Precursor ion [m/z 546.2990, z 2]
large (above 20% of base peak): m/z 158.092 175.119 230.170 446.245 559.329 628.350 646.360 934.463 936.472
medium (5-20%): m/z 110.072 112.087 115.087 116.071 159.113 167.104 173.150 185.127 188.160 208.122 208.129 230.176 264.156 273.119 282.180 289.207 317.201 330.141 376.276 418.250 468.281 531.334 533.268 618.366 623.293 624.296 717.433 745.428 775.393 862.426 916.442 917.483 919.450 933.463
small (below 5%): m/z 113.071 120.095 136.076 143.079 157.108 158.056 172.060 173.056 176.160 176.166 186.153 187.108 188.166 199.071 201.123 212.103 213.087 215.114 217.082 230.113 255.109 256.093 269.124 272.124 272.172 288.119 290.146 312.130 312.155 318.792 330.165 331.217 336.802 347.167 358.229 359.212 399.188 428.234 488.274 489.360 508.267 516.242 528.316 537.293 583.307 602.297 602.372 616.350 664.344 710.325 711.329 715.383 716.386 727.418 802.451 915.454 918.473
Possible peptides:
1) [+229.1629]-SEISVGDR: 0.99
Molecular formula: C42[13C]4H79N12[15N]O17 | Calculated mass: 1090.5821 Da | Precursor mass error: +1.2 ppm | Explained intensity: 58% | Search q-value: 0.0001 | Stretches of unproven order: none
Labelled peaks: 112.087: immonium R-NH3, 157.108: y1-H2O, 158.092: y1-NH3, 159.113: internal SV-CO, 173.056: internal GD, 175.119: y1, 187.108: internal SV, 201.123: internal IS, 230.170: cleaved tag, 272.124: internal VGD, 273.119: y2-NH3, 289.207: a1, 290.146: y2, 312.155: internal EIS-H2O, 317.201: b1, 330.141: y3-NH3, 330.165: internal EIS, 347.167: y3, 418.250: a2, 428.234: b2-H2O, 446.245: b2, 516.242: y5-NH3, 531.334: a3, 533.268: y5, 537.293: precursor-H2O 2+, 559.329: b3, 618.366: a4, 628.350: b4-H2O, 646.360: b4, 717.433: a5, 727.418: b5-H2O, 745.428: b5, 775.393: y7, 802.451: b6, 917.483: b7

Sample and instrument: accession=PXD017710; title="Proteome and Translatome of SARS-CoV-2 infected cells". Organism of origin: Homo sapiens. Sample conditions: run type: fraction series; material: cells; fraction: 1. Enzyme: trypsin. Spectra were acquired by HCD fragmentation; the instrument was Q Exactive HF.